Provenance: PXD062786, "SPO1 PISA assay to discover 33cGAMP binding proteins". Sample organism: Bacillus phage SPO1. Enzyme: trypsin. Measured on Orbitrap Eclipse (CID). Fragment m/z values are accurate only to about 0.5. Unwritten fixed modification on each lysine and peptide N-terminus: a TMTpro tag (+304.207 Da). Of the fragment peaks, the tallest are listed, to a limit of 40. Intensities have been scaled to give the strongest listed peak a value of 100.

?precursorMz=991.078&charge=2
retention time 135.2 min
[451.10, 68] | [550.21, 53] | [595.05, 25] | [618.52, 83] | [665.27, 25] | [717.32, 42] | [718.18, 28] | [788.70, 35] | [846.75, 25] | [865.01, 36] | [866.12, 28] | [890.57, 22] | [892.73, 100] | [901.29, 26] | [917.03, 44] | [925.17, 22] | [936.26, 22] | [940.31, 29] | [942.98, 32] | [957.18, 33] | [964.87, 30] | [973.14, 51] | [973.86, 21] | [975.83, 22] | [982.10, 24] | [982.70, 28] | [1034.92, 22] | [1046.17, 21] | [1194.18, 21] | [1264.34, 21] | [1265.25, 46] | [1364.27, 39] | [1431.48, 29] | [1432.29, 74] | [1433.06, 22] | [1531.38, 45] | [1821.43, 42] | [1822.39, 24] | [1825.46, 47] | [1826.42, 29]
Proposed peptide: SILVAQEAAEDVK, probability 0.99
Modifications: only the fixed ones | Share of listed intensity explained: 26% | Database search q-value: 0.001 | Precursor neutral mass: 1980.141 Da | Residues the ladder does not order: S1-L3, A5-E7, A8-E10
Assigned peaks:
618.52 b3
451.10 y1
550.21 y2
717.32 b4
1431.48 b11
665.27 y3
982.10 prec-H2O++
936.26 y6
1264.34 y9